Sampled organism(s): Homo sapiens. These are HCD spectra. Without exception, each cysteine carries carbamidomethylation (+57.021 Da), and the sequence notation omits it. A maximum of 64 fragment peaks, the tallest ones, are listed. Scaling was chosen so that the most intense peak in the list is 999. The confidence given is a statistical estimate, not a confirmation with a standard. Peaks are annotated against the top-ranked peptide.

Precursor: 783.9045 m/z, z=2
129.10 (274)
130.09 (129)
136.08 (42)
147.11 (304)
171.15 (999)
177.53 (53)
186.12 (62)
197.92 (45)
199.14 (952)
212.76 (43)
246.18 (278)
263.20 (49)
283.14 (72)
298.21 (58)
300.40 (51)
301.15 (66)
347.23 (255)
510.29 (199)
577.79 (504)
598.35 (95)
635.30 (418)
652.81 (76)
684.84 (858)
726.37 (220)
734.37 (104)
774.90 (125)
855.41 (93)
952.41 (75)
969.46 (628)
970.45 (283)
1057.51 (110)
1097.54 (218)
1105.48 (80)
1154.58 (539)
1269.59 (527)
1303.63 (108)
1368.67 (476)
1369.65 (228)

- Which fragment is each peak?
  147.11 → y(1) +K
246.18 → y(2) +V
347.23 → y(3) +T
510.29 → y(4) +Y
726.37 → y(6) +SE
855.41 → y(7) +E
969.46 → y(8) +N
1097.54 → y(9) +K
1154.58 → y(10) +G
577.79 → y(10)++
1269.59 → y(11) +D
635.30 → y(11)++
1368.67 → y(12) +V
684.84 → y(12)++
734.37 → y(13)++ +V
199.14 → b(2) +VV
298.21 → b(3) +V
598.35 → b(6) +DGK
1057.51 → b(10)
129.10 → y(1)-H2O
130.09 → y(1)-NH3
952.41 → y(8)-NH3
1303.63 → b(12)-H2O
652.81 → b(12)-NH3++
171.15 → a(2)
774.90 → precursor-H2O++
186.12 → internal GK
136.08 → Imm-Y

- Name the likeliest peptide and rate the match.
  * VVVDGKNESEYTVK [99%]

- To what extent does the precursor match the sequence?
  We calculate m/z 783.9041, so the error is +0.5 ppm.

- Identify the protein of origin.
  Disintegrin and metalloproteinase domain-containing protein 17 (ADAM17, P78536), residues 97 to 110.